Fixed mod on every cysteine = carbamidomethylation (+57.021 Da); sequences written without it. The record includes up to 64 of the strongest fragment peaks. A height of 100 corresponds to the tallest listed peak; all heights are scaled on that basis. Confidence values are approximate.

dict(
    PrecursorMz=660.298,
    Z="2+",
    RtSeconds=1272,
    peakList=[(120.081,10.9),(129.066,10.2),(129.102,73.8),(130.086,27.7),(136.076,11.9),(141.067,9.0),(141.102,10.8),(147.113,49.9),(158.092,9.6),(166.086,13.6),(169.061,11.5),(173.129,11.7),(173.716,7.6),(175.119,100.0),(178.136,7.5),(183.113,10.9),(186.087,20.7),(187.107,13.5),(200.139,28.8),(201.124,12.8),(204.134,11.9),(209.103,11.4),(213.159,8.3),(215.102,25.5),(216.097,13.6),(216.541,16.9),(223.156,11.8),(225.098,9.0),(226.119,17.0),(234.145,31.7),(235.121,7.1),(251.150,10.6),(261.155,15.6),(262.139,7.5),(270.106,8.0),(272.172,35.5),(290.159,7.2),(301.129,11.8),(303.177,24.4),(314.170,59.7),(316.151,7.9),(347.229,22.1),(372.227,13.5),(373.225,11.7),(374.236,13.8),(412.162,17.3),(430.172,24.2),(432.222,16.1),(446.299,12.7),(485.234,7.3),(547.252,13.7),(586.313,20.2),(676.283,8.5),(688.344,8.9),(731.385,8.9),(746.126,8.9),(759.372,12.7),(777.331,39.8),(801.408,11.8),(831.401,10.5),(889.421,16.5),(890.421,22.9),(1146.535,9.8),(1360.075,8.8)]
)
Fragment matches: y(1) +R = 175.119, y(2) +Q = 303.177, y(3) +E = 432.222, y(4) +D = 547.252, y(5) +E = 676.283, y(6) +T = 777.331, y(7) +L = 890.421, b(3) +EYH = 430.172, y(1)-NH3 = 158.092, b(3)-H2O = 412.162, Y immonium = 136.076
Plausible peptides:
1) EYHLTEDEQR: almost certain, 99%
Chemical formula: C55H82N16O22 | Calculated monoisotopic mass: 1318.5790 Da | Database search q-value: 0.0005 | Organism: Proteus mirabilis

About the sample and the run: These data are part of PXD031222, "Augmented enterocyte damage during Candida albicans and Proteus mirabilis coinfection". Species listed for the study: Candida albicans and Proteus mirabilis HI4320. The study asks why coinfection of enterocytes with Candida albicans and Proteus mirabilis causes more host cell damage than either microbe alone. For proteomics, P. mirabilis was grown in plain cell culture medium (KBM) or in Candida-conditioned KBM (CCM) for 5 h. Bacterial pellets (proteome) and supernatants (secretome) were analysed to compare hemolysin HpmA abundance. Recorded for this sample: strain: HI4320; medium: KBM cell culture medium; treatment: none (unconditioned medium); time: 5 h. Digestion protease: trypsin. Spectra from Q Exactive HF.